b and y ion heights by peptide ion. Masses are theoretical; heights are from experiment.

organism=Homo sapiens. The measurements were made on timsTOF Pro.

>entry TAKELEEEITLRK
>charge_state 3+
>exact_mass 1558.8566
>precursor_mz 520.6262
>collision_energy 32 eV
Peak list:
1. 303.214 (rel. 2566) (y2)
2. 416.298 (rel. 6816) (y3)
3. 517.346 (rel. 8408) (y4)
4. 543.314 (rel. 797) (b5)
5. 630.346 (rel. 10000) (y10++)
6. 630.430 (rel. 7256) (y5)
7. 694.393 (rel. 1062) (y11++)
8. 759.472 (rel. 9116) (y6)
9. 888.515 (rel. 8760) (y7)
10. 1017.557 (rel. 5664) (y8)
11. 1259.684 (rel. 3982) (y10)
$$$$

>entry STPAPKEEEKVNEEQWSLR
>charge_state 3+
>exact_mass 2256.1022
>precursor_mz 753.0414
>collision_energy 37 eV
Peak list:
1. 286.140 (rel. 3782) (b3)
2. 485.230 (rel. 5210) (b9++)
3. 561.314 (rel. 5796) (y4)
4. 582.325 (rel. 7563) (b6)
5. 644.836 (rel. 9917) (y10++)
6. 689.373 (rel. 4707) (y5)
7. 709.357 (rel. 4453) (y11++)
8. 720.354 (rel. 8823) (b13++)
9. 818.416 (rel. 7061) (y6)
10. 902.447 (rel. 8657) (y14++)
11. 941.945 (rel. 7144) (b16++)
12. 947.458 (rel. 3696) (y7)
13. 950.974 (rel. 10000) (y15++)
14. 969.452 (rel. 5376) (b9)
15. 986.492 (rel. 7144) (y16++)
16. 1035.019 (rel. 6890) (y17++)
17. 1061.501 (rel. 1848) (y8)
18. 1160.569 (rel. 756) (y9)
19. 1288.664 (rel. 1008) (y10)
$$$$

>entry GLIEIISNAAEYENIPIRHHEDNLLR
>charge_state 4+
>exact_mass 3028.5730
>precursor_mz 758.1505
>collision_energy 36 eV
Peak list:
1. 284.197 (rel. 4683) (b3)
2. 413.239 (rel. 4971) (b4)
3. 448.733 (rel. 3525) (y7++)
4. 515.330 (rel. 3931) (y4)
5. 526.324 (rel. 10000) (b5)
6. 639.408 (rel. 4971) (b6)
7. 700.381 (rel. 6992) (y11++)
8. 756.923 (rel. 4219) (y12++)
9. 759.400 (rel. 3411) (y6)
10. 813.945 (rel. 4509) (y13++)
11. 878.466 (rel. 6704) (y14++)
12. 896.458 (rel. 3584) (y7)
13. 959.998 (rel. 4163) (y15++)
14. 1024.519 (rel. 5088) (y16++)
15. 1060.038 (rel. 4856) (y17++)
16. 1095.556 (rel. 5146) (y18++)
17. 1152.578 (rel. 520) (y19++)
18. 1196.094 (rel. 7109) (y20++)
19. 1252.636 (rel. 4683) (y21++)
$$$$

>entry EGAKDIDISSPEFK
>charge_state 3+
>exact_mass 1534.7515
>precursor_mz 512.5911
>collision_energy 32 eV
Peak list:
1. 294.181 (rel. 7373) (y2)
2. 501.230 (rel. 4646) (b5)
3. 520.277 (rel. 10000) (y4)
4. 607.309 (rel. 8789) (y5)
5. 614.314 (rel. 1010) (b6)
6. 694.341 (rel. 6465) (y6)
7. 695.330 (rel. 5859) (b13++)
8. 729.341 (rel. 6768) (b7)
9. 807.425 (rel. 4343) (y7)
10. 922.452 (rel. 8989) (y8)
$$$$

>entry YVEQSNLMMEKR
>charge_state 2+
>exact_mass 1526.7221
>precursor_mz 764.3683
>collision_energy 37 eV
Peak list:
1. 303.214 (rel. 5747) (y2)
2. 432.257 (rel. 10000) (y3)
3. 520.240 (rel. 3794) (b4)
4. 563.297 (rel. 2988) (y4)
5. 694.337 (rel. 7471) (y5)
6. 721.315 (rel. 7700) (b6)
7. 807.422 (rel. 5977) (y6)
8. 921.464 (rel. 5630) (y7)
9. 1008.497 (rel. 6553) (y8)
10. 1096.480 (rel. 6436) (b9)
11. 1136.555 (rel. 3447) (y9)
$$$$

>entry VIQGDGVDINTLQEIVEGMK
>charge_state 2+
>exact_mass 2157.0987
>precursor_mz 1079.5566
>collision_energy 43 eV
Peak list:
1. 335.175 (rel. 3125) (y3)
2. 341.218 (rel. 7988) (b3)
3. 398.240 (rel. 6807) (b4)
4. 464.217 (rel. 5000) (y4)
5. 513.267 (rel. 4028) (b5)
6. 563.286 (rel. 2361) (y5)
7. 570.288 (rel. 5762) (b6)
8. 669.357 (rel. 5762) (b7)
9. 676.370 (rel. 4653) (y6)
10. 784.384 (rel. 5693) (b8)
11. 805.412 (rel. 5903) (y7)
12. 897.468 (rel. 7012) (b9)
13. 933.471 (rel. 6182) (y8)
14. 1011.511 (rel. 10000) (b10)
15. 1046.555 (rel. 4028) (y9)
16. 1112.558 (rel. 3472) (b11)
17. 1147.603 (rel. 3057) (y10)
18. 1225.642 (rel. 3958) (b12)
19. 1261.646 (rel. 4722) (y11)
20. 1374.730 (rel. 4722) (y12)
21. 1489.757 (rel. 3611) (y13)
22. 1645.847 (rel. 2639) (y15)
$$$$

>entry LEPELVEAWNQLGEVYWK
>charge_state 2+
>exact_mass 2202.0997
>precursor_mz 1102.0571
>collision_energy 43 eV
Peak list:
1. 496.255 (rel. 1863) (y3)
2. 582.313 (rel. 4902) (b5)
3. 681.382 (rel. 6470) (b6)
4. 781.388 (rel. 10000) (y6)
5. 810.424 (rel. 6274) (b7)
6. 881.461 (rel. 4216) (b8)
7. 1181.584 (rel. 5293) (b10)
$$$$

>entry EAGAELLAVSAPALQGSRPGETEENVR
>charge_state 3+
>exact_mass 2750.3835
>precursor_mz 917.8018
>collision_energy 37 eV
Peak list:
1. 571.272 (rel. 4761) (b6)
2. 637.310 (rel. 612) (y11++)
3. 684.356 (rel. 4966) (b7)
4. 755.393 (rel. 3877) (b8)
5. 854.462 (rel. 3264) (b9)
6. 870.437 (rel. 1700) (y16++)
7. 905.956 (rel. 3674) (y17++)
8. 941.494 (rel. 6802) (b10)
9. 949.472 (rel. 10000) (y18++)
10. 999.006 (rel. 1428) (y19++)
11. 1034.525 (rel. 4150) (y20++)
12. 1091.067 (rel. 4558) (y21++)
13. 1109.584 (rel. 612) (b12)
14. 1147.609 (rel. 5576) (y22++)
15. 1421.763 (rel. 612) (b15)
$$$$